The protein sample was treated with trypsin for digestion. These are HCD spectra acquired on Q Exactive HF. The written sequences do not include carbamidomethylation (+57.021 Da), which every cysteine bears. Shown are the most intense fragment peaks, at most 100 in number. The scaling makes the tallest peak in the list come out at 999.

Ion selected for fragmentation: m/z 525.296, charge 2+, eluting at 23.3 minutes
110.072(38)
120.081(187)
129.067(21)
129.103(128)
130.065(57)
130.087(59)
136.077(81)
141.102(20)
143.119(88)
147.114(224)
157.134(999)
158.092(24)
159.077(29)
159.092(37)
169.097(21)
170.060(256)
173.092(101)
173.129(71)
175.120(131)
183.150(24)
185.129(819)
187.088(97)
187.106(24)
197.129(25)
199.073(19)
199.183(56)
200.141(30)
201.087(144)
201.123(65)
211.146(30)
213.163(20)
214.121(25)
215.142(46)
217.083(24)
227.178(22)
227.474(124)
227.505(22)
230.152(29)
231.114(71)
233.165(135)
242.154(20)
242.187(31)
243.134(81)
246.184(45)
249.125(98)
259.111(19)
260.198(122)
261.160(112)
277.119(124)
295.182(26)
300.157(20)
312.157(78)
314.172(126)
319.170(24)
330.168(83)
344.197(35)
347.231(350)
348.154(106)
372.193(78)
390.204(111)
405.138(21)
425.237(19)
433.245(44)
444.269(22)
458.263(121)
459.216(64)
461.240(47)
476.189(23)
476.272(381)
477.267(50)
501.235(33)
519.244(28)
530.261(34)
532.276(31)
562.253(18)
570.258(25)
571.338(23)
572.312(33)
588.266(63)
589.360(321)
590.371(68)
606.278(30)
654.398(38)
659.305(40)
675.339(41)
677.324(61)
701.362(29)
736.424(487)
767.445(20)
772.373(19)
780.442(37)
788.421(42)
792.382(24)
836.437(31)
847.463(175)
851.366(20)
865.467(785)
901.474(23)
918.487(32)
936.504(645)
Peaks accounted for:
y1	147.114
y2	260.198
y3	347.231
y4	476.272
y5	589.360
y5++	295.182
y6	736.424
y7	865.467
y8	936.504
b2	185.129
b3	314.172
b4	461.240
y1-H2O	129.103
y1-NH3	130.087
y2-H2O	242.187
y4-H2O	458.263
y7-H2O	847.463
y8-H2O	918.487
a2	157.134
a4	433.245
int AE-CO	173.092
int SL-CO	173.129
int ES-H2O	199.073
int AE	201.087
int SL	201.123
int IE-CO	215.142
int ES	217.083
int FI-CO	233.165
int IE	243.134
int EF-CO	249.125
int EF-H2O	259.111
int FI	261.160
int EF	277.119
int IES-H2O	312.157
int IES	330.168
int AEF	348.154
int EFI-H2O	372.193
int EFI	390.204
int EFIE	519.244
imm. F	120.081
Best match: LAEFIESLK (confidence 0.99)
PTMs: none
Calculated monoisotopic mass: 1048.5805 Da
Intensity explained: 75%
Measured neutral mass: 1048.577 Da
Stretches of unproven order: none